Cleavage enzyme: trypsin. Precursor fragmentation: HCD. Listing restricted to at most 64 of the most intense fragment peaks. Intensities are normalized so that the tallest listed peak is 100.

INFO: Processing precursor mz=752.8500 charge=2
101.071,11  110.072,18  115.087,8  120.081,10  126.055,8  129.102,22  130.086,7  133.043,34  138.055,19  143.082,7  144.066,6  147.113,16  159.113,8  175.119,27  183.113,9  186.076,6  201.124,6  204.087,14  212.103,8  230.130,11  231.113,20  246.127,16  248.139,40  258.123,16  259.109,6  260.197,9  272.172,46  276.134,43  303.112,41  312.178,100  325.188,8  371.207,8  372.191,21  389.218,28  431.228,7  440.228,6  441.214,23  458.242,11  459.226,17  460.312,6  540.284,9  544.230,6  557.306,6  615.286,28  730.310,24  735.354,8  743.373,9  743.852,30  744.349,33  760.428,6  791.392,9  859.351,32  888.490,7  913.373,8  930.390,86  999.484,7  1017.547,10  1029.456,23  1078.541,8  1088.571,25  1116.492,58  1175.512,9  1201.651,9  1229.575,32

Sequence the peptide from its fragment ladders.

Neutral mass 1503.685 Da (precursor m/z 752.8500, 2+).

y series, reading in from the C-terminus, initial value water plus a proton (19.018):
y1 175.119: +156.101 = R
y2 312.178: +137.059 = H
y 615.286: +303.108 = an open gap
y 730.310: +115.024 = D
y 859.351: +129.041 = E
y 930.390: +71.039 = A
y 1029.456: +99.066 = V
y 1116.492: +87.036 = S
y 1229.575: +113.083 = L/I
Between the last y ion and the whole peptide (MH+): 275.12 = a gap, perhaps F + Q, or K + M(+15.99)

b ions read from the N-terminal end; the starting point is a proton (1.007):
b2 276.134: +275.127 = a gap, perhaps F + Q, or K + M(+15.99)
b3 389.218: +113.084 = L/I

Combined: {275.127}LSVAED{303.108}HR. These steps give only the mass of each gap. L is written for L/I.

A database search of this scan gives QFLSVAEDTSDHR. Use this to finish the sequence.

Gap 275.127 -> QF (275.127)
Gap 303.108 -> TSD (303.107)
The peptide's calculated mass is 1503.695 Da.

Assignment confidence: high
Peaks accounted for: 101.071 [a1], 110.072 [imm H], 120.081 [imm F], 175.119 [y1], 183.113 [internal LS-H2O], 201.124 [internal LS], 248.139 [a2], 258.123 [b2-H2O], 259.109 [b2-NH3], 276.134 [b2], 312.178 [y2], 371.207 [b3-H2O], 372.191 [b3-NH3], 389.218 [b3], 458.242 [b4-H2O], 459.226 [b4-NH3], 557.306 [b5-H2O], 615.286 [y5], 730.310 [y6], 743.852 [precursor-H2O 2+], 744.349 [precursor-H2O 2+ 13C], 859.351 [y7], 913.373 [y8-NH3], 930.390 [y8], 1029.456 [y9], 1116.492 [y10], 1175.512 [b11-H2O], 1229.575 [y11]